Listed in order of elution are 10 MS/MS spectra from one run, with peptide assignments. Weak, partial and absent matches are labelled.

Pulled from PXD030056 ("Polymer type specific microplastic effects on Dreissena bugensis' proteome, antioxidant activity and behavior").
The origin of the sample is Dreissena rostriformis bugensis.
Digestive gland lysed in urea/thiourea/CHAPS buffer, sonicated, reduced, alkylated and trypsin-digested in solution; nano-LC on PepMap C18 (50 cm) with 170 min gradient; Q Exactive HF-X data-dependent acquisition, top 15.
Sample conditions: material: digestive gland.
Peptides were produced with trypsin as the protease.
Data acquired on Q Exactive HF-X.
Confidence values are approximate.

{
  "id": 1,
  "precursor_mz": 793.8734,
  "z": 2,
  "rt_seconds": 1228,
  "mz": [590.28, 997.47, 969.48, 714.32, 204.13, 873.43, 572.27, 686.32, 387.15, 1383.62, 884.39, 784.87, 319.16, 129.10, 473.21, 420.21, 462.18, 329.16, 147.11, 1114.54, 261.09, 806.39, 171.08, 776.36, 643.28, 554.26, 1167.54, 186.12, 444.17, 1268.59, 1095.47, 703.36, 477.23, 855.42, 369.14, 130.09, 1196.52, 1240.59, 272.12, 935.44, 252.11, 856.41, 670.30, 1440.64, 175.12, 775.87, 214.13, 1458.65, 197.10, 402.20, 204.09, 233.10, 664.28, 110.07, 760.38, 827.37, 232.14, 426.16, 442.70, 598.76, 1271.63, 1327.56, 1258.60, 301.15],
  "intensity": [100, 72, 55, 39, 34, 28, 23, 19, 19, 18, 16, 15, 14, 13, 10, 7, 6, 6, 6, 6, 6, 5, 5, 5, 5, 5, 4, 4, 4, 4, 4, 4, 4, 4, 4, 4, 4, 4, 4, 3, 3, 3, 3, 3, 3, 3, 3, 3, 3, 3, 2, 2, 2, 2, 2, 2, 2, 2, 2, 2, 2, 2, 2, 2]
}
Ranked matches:
  GRDGSP[+15.9949]GAP[+15.9949]GLP[+15.9949]GTDGK | 75%
Precursor neutral mass: 1585.732 Da
Fragment assignments: 147.11 y1; 204.13 y2; 319.16 y3; 420.21 y4; 477.23 y5; 590.28 y6; 703.36 y7; 760.38 y8; 873.43 y9; 1114.54 y12; 1258.60 y14; 214.13 b2; 329.16 b3; 473.21 b5; 643.28 b7; 714.32 b8; 827.37 b9; 884.39 b10; 442.70 b10^2; 997.47 b11; 1167.54 b13; 1268.59 b14; 1383.62 b15; 1440.64 b16; 129.10 y1-H2O; 130.09 y1-NH3; 186.12 y2-H2O; 301.15 y3-H2O; 402.20 y4-H2O; 572.27 y6-H2O; 855.42 y9-H2O; 856.41 y9-NH3; 1240.59 y14-H2O; 197.10 b2-NH3; 686.32 a8; 969.48 a11; 784.87 precursor-H2O^2; 171.08 internal-P[+15.9949]G; 272.12 internal-P[+15.9949]GT; 387.15 internal-P[+15.9949]GTD; 444.17 internal-P[+15.9949]GTDG

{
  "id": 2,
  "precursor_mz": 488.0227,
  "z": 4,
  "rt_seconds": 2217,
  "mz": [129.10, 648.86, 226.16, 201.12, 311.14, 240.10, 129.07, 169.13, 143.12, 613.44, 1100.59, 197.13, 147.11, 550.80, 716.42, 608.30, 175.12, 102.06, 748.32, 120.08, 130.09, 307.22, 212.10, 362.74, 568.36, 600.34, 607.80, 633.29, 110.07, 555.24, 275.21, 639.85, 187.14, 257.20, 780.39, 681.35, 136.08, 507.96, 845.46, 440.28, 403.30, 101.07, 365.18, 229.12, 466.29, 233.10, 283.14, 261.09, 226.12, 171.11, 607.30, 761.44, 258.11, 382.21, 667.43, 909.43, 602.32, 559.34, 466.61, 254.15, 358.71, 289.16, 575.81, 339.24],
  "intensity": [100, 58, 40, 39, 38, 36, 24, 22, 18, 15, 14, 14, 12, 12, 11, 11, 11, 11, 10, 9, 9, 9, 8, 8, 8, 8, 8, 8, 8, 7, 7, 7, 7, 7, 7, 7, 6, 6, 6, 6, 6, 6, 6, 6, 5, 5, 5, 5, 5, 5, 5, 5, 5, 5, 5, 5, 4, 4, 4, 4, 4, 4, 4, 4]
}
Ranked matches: no reliable match
Precursor neutral mass: 1948.062 Da

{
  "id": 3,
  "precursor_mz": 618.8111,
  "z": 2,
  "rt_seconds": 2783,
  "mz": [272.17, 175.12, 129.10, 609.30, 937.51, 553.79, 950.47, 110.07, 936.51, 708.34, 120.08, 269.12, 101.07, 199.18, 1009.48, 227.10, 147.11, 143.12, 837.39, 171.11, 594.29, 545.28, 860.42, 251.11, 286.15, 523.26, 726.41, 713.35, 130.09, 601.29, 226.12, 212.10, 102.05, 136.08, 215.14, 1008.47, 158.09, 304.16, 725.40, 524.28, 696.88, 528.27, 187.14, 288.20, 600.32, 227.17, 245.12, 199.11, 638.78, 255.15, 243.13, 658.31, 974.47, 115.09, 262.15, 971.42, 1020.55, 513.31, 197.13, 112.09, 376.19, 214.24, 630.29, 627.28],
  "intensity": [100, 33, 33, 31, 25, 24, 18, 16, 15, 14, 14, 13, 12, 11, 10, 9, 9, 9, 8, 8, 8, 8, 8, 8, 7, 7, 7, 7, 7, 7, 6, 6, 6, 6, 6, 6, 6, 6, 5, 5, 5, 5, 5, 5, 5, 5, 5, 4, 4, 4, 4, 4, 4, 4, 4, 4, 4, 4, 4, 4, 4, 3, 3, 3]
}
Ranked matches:
  ERLENAFNSR as its M+1 isotope | 99%
Mods: none; Precursor neutral mass: 1235.608 Da (M+1 peak); Residues the ladder does not order: none
Fragment assignments: 175.12 y1; 262.15 y2; 376.19 y3; 523.26 y4; 594.29 y5; 708.34 y6; 837.39 y7; 950.47 y8; 553.79 y9^2; 286.15 b2; 528.27 b4; 713.35 b6; 860.42 b7; 974.47 b8; 158.09 y1-NH3; 245.12 y2-NH3; 545.28 y9-NH3^2; 269.12 b2-NH3; 102.05 a1; 609.30 precursor-H2O^2; 112.09 imm. R-NH3; 120.08 imm. F

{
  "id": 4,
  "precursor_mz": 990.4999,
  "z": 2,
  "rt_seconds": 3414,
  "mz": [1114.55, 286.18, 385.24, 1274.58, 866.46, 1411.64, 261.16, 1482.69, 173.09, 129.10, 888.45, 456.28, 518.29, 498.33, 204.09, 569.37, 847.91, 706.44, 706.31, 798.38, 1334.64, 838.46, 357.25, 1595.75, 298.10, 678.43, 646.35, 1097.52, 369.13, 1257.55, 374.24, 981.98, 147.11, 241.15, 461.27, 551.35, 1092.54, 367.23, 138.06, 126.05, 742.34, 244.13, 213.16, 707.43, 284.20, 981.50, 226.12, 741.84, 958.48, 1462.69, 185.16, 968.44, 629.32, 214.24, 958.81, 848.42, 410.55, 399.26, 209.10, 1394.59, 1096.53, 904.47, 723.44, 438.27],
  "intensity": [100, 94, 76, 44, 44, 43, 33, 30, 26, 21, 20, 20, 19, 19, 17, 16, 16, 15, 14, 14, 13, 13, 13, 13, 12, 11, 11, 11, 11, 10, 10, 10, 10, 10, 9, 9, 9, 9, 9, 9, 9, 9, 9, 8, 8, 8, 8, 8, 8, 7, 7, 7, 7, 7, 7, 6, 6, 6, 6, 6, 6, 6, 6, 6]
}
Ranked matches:
  TAIVIGHC[+71.0371]PEGGQQGSLNK | 55%
Precursor neutral mass: 1978.985 Da
Fragment assignments: 147.11 y1; 261.16 y2; 374.24 y3; 461.27 y4; 518.29 y5; 646.35 y6; 888.45 y9; 1114.55 y11; 1482.69 y14; 741.84 y14^2; 1595.75 y15; 798.38 y15^2; 847.91 y16^2; 173.09 b2; 286.18 b3; 385.24 b4; 498.33 b5; 866.46 b8; 1092.54 b10; 1334.64 b13; 1462.69 b14; 129.10 y1-H2O; 244.13 y2-NH3; 629.32 y6-NH3; 1096.53 y11-H2O; 1097.52 y11-NH3; 367.23 b4-H2O; 357.25 a4; 838.46 a8; 981.50 precursor-H2O^2; 981.98 precursor-NH3^2; 185.16 internal-IV-CO; 213.16 internal-IV; 284.20 internal-AIV; 369.13 internal-GHC[+71.0371]; 742.34 y14^2 M+1

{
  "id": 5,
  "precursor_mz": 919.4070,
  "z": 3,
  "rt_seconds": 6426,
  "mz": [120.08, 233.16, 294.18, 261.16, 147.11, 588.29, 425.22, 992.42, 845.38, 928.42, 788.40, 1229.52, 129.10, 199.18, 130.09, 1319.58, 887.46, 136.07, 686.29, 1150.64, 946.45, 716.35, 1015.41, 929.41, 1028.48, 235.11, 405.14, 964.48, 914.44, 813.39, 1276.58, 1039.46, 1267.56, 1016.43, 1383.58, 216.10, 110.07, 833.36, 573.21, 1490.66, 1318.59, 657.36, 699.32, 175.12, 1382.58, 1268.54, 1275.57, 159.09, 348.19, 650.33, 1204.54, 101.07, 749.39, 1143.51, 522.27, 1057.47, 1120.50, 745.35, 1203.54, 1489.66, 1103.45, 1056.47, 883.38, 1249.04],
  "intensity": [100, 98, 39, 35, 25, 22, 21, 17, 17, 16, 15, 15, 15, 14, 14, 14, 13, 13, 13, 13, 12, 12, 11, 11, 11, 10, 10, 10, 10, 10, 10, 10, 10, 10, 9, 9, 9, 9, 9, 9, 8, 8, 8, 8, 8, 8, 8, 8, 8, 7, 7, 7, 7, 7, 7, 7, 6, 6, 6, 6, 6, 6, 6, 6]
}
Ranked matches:
  FLAC[+57.0215]STH[+15.9949]LGGTNVDFQM[+15.9949]EQYMFK | 55%
Precursor neutral mass: 2755.199 Da
Fragment assignments: 147.11 y1; 294.18 y2; 425.22 y3; 588.29 y4; 716.35 y5; 845.38 y6; 992.42 y7; 1120.50 y8; 1267.56 y9; 1382.58 y10; 261.16 b2; 833.36 b7; 946.45 b8; 1275.57 b12; 1489.66 b14; 745.35 b14^2; 129.10 y1-H2O; 130.09 y1-NH3; 699.32 y5-NH3; 1103.45 y8-NH3; 1318.59 y10-CH4SO; 928.42 b8-H2O; 1143.51 b11-H2O; 233.16 a2; 216.10 internal-TN; 405.14 internal-QM[+15.9949]E; 101.07 imm. Q; 110.07 imm. H; 120.08 imm. F; 136.07 imm. Y; 1276.58 b12 M+1; 1383.58 y10 M+1; 1490.66 b14 M+1

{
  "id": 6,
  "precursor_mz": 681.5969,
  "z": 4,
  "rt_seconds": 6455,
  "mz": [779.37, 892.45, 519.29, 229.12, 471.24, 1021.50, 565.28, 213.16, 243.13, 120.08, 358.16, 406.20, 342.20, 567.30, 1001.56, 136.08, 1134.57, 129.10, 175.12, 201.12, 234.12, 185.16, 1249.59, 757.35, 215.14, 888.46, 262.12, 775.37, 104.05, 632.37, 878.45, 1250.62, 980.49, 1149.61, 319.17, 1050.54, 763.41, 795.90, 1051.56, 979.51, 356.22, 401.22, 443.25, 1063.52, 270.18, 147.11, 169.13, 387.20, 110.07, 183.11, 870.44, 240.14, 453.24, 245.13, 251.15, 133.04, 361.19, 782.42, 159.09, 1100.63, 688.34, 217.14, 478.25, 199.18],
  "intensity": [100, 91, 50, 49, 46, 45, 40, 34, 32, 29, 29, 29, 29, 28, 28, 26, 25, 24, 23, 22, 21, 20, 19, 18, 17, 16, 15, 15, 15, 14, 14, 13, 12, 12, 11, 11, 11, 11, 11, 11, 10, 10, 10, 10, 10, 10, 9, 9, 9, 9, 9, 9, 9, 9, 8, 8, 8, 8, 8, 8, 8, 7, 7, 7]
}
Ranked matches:
  LHGPPGESIIMAAEKQNADMIISGSR as its M+1 isotope | 99%
Mods: none; Precursor neutral mass: 2722.358 Da (M+1 peak); Residues the ladder does not order: G3-E7, I10-M11, A12-Q16, N17-A18, G24-S25
Fragment assignments: 175.12 y1; 319.17 y3; 406.20 y4; 519.29 y5; 632.37 y6; 763.41 y7; 878.45 y8; 1063.52 y10; 795.90 y15^2; 870.44 y25^3; 251.15 b2; 688.34 b7; 775.37 b8; 888.46 b9; 980.49 b19^2; 387.20 internal-IMAA; 443.25 internal-ESII; 104.05 imm. M; 110.07 imm. H

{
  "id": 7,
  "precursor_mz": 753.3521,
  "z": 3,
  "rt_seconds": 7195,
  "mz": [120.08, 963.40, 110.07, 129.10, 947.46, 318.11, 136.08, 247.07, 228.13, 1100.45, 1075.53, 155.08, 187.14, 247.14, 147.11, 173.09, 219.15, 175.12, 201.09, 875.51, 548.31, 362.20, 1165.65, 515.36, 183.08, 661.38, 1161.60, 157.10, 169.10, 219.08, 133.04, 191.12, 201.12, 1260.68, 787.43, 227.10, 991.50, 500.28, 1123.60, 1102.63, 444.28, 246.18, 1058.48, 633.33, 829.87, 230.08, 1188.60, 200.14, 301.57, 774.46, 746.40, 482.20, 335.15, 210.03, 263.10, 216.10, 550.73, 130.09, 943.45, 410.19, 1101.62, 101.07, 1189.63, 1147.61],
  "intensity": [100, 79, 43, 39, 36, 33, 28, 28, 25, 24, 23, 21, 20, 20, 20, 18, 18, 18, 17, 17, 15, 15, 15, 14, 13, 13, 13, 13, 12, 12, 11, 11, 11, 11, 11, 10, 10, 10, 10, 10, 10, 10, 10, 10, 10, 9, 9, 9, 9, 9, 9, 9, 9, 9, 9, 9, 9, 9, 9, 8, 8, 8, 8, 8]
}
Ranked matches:
  FVLC[+57.0215]AEC[+57.0215]C[+57.0215]N[+0.9840]PETILSVSQK as its M+2 isotope | 80%
  FVLC[+57.0215]AEC[+57.0215]C[+57.0215]NPETILSVSQK as its M+3 isotope | 10%
The 1 Da shift has two readings: isotope or deamidation.
Precursor neutral mass: 2257.034 Da (M+2 peak)
Fragment assignments (first sequence): 147.11 y1; 362.20 y3; 548.31 y5; 661.38 y6; 774.46 y7; 875.51 y8; 1101.62 y10; 247.14 b2; 129.10 y1-H2O; 130.09 y1-NH3; 173.09 y3-NH3^2; 219.15 a2; 101.07 imm. Q; 120.08 imm. F; 133.04 imm. C(cam); 1102.63 y10 M+1

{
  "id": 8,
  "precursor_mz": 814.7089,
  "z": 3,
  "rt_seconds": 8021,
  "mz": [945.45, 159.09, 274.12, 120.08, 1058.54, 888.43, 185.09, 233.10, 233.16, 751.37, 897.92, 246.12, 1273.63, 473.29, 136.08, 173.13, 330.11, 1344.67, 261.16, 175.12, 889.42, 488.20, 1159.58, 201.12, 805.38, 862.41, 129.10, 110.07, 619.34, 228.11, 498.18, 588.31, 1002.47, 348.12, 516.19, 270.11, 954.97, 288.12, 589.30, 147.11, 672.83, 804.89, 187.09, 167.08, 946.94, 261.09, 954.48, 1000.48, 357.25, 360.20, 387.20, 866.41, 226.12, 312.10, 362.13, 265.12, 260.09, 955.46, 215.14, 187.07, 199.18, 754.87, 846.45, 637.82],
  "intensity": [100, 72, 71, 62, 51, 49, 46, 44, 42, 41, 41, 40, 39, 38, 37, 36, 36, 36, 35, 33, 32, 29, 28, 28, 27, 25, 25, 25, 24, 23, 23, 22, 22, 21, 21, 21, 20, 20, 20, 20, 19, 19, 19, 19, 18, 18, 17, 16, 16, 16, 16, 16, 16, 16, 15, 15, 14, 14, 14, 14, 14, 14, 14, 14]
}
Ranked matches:
  EMSWIADTYANTLGHYDINAR as its M+1 isotope | 99%
Mods: none; Precursor neutral mass: 2441.105 Da (M+1 peak); Residues the ladder does not order: E1-M2, W4-I5, T8-Y9, N19-A20
Fragment assignments: 175.12 y1; 360.20 y3; 473.29 y4; 588.31 y5; 751.37 y6; 888.43 y7; 945.45 y8; 1058.54 y9; 1159.58 y10; 1273.63 y11; 1344.67 y12; 672.83 y12^2; 804.89 y14^2; 862.41 y15^2; 897.92 y16^2; 261.09 b2; 348.12 b3; 889.42 y16-NH3^2; 330.11 b3-H2O; 516.19 b4-H2O; 233.10 a2; 187.07 internal-AD; 215.14 internal-TL; 246.12 internal-SW-CO; 265.12 internal-TY; 270.11 internal-ADT-H2O; 274.12 internal-SW; 288.12 internal-ADT; 387.20 internal-SWI; 110.07 imm. H; 136.08 imm. Y; 159.09 imm. W; 805.38 y14^2 M+1

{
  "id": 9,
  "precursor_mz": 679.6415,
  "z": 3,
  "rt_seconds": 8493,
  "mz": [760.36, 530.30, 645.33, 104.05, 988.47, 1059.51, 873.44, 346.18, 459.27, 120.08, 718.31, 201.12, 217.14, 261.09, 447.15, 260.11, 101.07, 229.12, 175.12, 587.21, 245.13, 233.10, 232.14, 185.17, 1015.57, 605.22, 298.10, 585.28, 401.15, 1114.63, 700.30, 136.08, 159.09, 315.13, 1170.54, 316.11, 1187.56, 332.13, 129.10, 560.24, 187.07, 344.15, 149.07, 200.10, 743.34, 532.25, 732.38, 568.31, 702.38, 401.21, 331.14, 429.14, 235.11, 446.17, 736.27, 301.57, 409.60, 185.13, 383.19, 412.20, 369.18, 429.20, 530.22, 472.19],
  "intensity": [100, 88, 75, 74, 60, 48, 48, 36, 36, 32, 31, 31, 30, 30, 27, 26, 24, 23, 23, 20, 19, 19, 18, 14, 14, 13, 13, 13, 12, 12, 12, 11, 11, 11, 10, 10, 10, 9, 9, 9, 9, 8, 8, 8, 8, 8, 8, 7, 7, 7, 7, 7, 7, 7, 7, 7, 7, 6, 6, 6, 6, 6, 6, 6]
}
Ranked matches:
  MEADIAAM[+15.9949]QADLDDALNGR as its M+1 isotope | 99%
Mods: oxidation on M8; Precursor neutral mass: 2035.903 Da (M+1 peak); Residues the ladder does not order: M1-E2, A6-M8
Fragment assignments: 175.12 y1; 232.14 y2; 346.18 y3; 459.27 y4; 530.30 y5; 645.33 y6; 760.36 y7; 873.44 y8; 988.47 y9; 1059.51 y10; 1187.56 y11; 261.09 b2; 332.13 b3; 447.15 b4; 560.24 b5; 743.34 y7-NH3; 1170.54 y11-NH3; 585.28 y11-H2O^2; 429.14 b4-H2O; 233.10 a2; 185.13 internal-IA; 187.07 internal-AD; 200.10 internal-QA; 201.12 internal-DI-CO; 229.12 internal-DI; 298.10 internal-EAD-H2O; 315.13 internal-QAD; 316.11 internal-EAD; 344.15 internal-DLD; 101.07 imm. Q; 104.05 imm. M

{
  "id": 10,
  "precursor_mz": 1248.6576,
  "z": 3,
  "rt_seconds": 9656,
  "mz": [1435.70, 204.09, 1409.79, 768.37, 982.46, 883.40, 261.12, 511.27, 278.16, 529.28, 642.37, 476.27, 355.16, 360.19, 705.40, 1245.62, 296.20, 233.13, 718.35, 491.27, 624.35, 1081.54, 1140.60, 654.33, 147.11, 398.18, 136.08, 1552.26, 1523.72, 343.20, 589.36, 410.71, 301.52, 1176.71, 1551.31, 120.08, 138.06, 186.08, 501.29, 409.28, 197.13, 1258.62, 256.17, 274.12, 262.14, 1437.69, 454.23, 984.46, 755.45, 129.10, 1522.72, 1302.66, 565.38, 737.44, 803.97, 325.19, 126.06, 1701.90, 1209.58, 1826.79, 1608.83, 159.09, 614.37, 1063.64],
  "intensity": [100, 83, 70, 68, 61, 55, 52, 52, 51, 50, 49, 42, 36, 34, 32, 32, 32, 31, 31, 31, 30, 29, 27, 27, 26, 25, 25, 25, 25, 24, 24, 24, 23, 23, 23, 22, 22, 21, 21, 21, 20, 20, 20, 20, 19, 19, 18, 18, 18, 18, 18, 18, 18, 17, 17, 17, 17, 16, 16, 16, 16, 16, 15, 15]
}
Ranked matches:
  AALSWILQQEIRPVVIVGC[+57.0215]SSPEQVVDNYNVMK as its M+1 isotope | 90%
Mods: carbamidomethylation on C19; Precursor neutral mass: 3742.951 Da (M+1 peak); Residues the ladder does not order: A1-L3, Q8-E10, P13-V17, G18-S20, P22-E23, N30-V31
Fragment assignments: 147.11 y1; 278.16 y2; 491.27 y4; 654.33 y5; 768.37 y6; 883.40 y7; 982.46 y8; 1081.54 y9; 1209.58 y10; 1435.70 y12; 718.35 y12^2; 1522.72 y13; 1826.79 y16; 1245.62 y22^2; 1551.31 y27^2; 256.17 b3; 343.20 b4; 529.28 b5; 642.37 b6; 755.45 b7; 1140.60 b10; 1409.79 b12; 705.40 b12^2; 129.10 y1-H2O; 261.12 y2-NH3; 360.19 y3-NH3; 325.19 b4-H2O; 511.27 b5-H2O; 624.35 b6-H2O; 737.44 b7-H2O; 614.37 a6; 197.13 internal-PV; 274.12 internal-SW; 296.20 internal-PVV; 355.16 internal-PEQ; 409.28 internal-PVVI; 454.23 internal-PEQV; 136.08 imm. Y; 159.09 imm. W; 1523.72 y13 M+1